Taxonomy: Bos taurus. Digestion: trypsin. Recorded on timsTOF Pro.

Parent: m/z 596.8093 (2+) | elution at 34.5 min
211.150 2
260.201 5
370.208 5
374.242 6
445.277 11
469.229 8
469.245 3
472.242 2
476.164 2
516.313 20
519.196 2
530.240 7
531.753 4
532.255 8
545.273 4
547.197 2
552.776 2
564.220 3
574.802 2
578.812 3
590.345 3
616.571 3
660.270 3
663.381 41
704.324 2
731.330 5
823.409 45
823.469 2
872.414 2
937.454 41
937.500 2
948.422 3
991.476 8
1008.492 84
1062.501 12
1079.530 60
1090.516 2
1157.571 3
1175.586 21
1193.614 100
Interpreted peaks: {"y2": 260.201, "b4": 370.208, "y3": 374.242, "y4": 445.277, "y8^2": 469.229, "y5": 516.313, "b5": 530.240, "y10-NH3^2": 531.753, "y6": 663.381, "y7": 823.409, "y8": 937.454, "y9-NH3": 991.476, "y9": 1008.492, "y10-NH3": 1062.501, "y10": 1079.530}
Interpretation: IAANC[Carbamidomethyl]FAANLK, very high, 99%
Precursor error: -2.5 ppm | Cleavages seen: 9 of 10